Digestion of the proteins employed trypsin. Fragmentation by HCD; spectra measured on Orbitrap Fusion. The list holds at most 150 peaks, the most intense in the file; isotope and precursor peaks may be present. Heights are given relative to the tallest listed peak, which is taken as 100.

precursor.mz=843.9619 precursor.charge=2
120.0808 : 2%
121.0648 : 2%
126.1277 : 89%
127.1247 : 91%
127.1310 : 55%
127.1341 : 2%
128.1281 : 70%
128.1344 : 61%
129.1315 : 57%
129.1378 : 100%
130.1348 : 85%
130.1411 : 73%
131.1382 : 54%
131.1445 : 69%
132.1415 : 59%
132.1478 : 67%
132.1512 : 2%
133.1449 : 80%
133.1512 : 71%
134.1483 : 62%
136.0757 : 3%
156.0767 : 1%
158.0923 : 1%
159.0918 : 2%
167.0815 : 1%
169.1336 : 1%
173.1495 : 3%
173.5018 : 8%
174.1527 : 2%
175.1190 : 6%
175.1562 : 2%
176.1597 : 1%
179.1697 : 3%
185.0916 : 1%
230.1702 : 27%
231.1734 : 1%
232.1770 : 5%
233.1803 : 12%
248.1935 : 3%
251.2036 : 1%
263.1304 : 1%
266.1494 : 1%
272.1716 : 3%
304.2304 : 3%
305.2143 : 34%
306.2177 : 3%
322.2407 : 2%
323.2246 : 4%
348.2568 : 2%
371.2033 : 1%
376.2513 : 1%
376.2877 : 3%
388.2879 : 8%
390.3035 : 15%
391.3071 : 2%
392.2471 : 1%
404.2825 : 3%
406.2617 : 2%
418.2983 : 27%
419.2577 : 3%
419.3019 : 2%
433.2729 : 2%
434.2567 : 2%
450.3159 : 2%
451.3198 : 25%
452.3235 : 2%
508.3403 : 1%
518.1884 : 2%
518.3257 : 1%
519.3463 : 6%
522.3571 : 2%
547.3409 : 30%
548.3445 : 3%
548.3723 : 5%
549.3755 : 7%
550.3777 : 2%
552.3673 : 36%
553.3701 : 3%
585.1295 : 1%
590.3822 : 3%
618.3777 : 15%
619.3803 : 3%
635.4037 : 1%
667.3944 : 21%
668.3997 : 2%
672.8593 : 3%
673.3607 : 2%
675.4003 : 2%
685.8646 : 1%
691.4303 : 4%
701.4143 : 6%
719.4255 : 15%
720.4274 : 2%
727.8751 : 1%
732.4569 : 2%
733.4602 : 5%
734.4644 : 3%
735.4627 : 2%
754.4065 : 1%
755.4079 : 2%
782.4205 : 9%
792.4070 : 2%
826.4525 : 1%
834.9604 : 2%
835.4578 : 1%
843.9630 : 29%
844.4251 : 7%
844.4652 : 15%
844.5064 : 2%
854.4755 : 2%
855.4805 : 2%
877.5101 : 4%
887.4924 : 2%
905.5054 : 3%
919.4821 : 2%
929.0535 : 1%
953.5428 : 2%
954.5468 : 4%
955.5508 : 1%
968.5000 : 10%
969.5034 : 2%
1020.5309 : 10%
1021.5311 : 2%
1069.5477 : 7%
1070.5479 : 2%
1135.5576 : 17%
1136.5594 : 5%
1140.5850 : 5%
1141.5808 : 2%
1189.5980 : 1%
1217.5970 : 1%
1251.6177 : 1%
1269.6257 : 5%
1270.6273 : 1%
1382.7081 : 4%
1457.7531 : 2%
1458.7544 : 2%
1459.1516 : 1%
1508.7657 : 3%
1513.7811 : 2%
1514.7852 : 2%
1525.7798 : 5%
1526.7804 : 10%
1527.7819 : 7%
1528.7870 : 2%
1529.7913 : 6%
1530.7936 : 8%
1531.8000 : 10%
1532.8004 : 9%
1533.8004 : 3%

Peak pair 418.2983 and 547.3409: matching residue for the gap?
Observed 129.0426, residue mass 129.0426, matched to glutamate (E).

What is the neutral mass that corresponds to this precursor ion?
Taking the proton mass 1.00728 off the m/z and then multiplying by 2 gives 1685.909 Da.

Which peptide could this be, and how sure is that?
[TMTpro]-LEATWDDTK[TMTpro] [99%]

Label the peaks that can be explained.
  129.14 reporter ion
  127.12 reporter ion
  126.13 reporter ion
  130.13 reporter ion
  133.14 reporter ion
  130.14 reporter ion
  133.15 reporter ion
  128.13 reporter ion
  131.14 reporter ion
  132.15 reporter ion
  134.15 reporter ion
  128.13 reporter ion
  132.14 reporter ion
  129.13 reporter ion
  127.13 reporter ion
  131.14 reporter ion
  552.37 y2
  305.21 intact tag
  547.34 b2
  843.96 precursor^2+
  418.30 b1
  451.32 y1
  667.39 y3
  1135.56 b7
  618.38 b3
  390.30 a1
  844.47 precursor^2+ M+1
  719.43 b4
  1020.53 b6
  968.50 y5
  782.42 y4
  1069.55 y6
  701.41 b4-H2O
  519.35 a2
  1140.59 y7
  1136.56 b7 M+1
  1269.63 y8
  691.43 a4
  877.51 a5
  590.38 a3
  306.22 intact tag M+1
  619.38 b3 M+1
  553.37 y2 M+1
  905.51 b5
  548.34 b2 M+1
  452.32 y1 M+1
  720.43 b4 M+1
  969.50 y5 M+1
  419.30 b1 M+1
  1070.55 y6 M+1
  834.96 precursor-H2O^2+
  159.09 Imm-W
  668.40 y3 M+1
  1141.58 y7 M+1
  1021.53 b6 M+1
  391.31 a1 M+1
  887.49 b5-H2O
  132.15 reporter ion
  518.19 internal TWDD
  127.13 reporter ion
  835.46 precursor-H2O^2+ M+1
  1270.63 y8 M+1
  1251.62 y8-H2O

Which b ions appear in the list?
b1, b2, b3, b4, b5, b6 and b7.